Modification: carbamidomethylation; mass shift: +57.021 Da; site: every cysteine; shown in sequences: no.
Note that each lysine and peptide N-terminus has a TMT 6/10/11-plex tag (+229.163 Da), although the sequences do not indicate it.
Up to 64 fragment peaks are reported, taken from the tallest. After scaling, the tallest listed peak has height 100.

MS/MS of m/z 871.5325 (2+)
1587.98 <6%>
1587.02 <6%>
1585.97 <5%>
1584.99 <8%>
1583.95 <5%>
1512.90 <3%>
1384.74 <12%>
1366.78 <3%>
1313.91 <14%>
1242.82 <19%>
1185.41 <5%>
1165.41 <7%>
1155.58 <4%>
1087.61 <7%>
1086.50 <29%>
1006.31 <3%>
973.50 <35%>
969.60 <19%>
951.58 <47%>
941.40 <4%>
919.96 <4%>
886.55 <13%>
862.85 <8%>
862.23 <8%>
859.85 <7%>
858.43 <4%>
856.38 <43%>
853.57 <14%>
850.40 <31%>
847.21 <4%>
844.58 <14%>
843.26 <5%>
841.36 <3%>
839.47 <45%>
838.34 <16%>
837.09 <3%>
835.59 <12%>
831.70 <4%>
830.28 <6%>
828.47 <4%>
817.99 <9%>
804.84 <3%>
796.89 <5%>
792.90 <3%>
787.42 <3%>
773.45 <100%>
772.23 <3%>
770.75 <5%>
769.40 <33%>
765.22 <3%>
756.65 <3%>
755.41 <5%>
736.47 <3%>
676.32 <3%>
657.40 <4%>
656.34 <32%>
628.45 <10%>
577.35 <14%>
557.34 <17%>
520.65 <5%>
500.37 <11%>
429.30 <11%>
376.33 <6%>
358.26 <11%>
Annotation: y1 at 376.33, y4 at 577.35, y5 at 676.32, y6 at 773.45, y7 at 886.55, y8 at 973.50, y9 at 1086.50, y11 at 1242.82, y12 at 1313.91, y13 at 1384.74, b1 at 358.26, b2 at 429.30, b3 at 500.37, b4 at 557.34, b5 at 656.34, b6 at 769.40, b7 at 856.38, b8 at 969.60, y6-H2O at 755.41, b7-H2O at 838.34, b7-NH3 at 839.47, b8-H2O at 951.58, a5 at 628.45, a7 at 828.47, prec-H2O 2+ at 862.23, y9 isotope at 1087.61
Likeliest peptide: QAAGVISLPVGGSK
Match confidence: high
Modified residues: only the fixed ones
Theoretical neutral mass: 1741.0504 Da
Mass error: +0.0 ppm
Intensity explained: 71%
Backbone bonds with an ion: 11 of 13
Species: Homo sapiens
Neutral mass: 1741.050 Da
Order not fixed by the main ion series: G11-S13

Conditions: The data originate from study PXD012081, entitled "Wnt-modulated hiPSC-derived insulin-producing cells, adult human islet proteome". The sample was sourced from Homo sapiens. The sample: run type: fraction series; material: hiPSC-derived pancreatic endocrine cells and adult pancreatic islets (mixed in TMT pool); extract: basic pH reversed-phase peptide fraction. Cleaved with trypsin. The fragmentation method was CID, and the measurements were made on Orbitrap Fusion. The fragment scans are low resolution (about ±0.5 m/z).